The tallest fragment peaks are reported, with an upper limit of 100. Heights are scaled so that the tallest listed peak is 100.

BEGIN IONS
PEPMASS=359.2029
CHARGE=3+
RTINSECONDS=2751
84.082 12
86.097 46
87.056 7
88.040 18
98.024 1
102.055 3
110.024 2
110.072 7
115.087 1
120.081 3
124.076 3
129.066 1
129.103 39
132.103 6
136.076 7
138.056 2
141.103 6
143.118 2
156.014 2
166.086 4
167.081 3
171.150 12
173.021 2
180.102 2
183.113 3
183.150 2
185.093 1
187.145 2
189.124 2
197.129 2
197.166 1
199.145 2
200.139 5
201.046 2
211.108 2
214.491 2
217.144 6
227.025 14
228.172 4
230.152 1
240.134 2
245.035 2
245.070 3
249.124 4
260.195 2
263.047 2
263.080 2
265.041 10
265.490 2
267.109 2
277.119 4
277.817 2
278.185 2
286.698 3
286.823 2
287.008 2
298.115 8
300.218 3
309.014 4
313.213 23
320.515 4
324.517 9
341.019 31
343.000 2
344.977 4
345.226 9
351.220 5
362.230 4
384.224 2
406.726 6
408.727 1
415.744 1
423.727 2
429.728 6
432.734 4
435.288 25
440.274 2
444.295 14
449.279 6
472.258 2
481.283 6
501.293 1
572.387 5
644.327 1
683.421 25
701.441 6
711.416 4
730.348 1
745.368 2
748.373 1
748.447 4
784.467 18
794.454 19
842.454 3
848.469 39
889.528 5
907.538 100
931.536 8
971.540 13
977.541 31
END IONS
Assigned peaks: {"y1": 132.103, "y2": 189.124, "y3": 345.226, "y4": 444.295, "y5": 572.387, "y5++": 286.698, "y6": 701.441, "y6++": 351.220, "y7": 848.469, "y8++": 481.283, "y5-NH3++": 278.185, "y6-H2O": 683.421, "y7-CH4SO": 784.467, "y8-CH4SO++": 449.279, "b2-NH3": 211.108, "a1": 87.056, "a2": 200.139, "imm. K-NH3": 84.082, "imm. L/I": 86.097, "imm. E": 102.055}
Sequences that fit: {"NLM[Oxidation]EKVRGL": "99%"}
Molecular formula: C45H82N14O14S | Matched intensity: 29% | Cleavages seen: 8 of 8 | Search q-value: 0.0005 | Source protein: Protein lin-52 homolog (LIN52, Q52LA3) | Protein positions: 79-87 | Species: Homo sapiens | Stretches of unproven order: none

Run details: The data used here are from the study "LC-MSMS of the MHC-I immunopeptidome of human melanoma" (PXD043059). Species of origin: Homo sapiens. Conditions of this sample: extract: MHC class I immunoprecipitated peptides. The experiment did not involve protease digestion of the sample. Acquisition was done on orbitrap.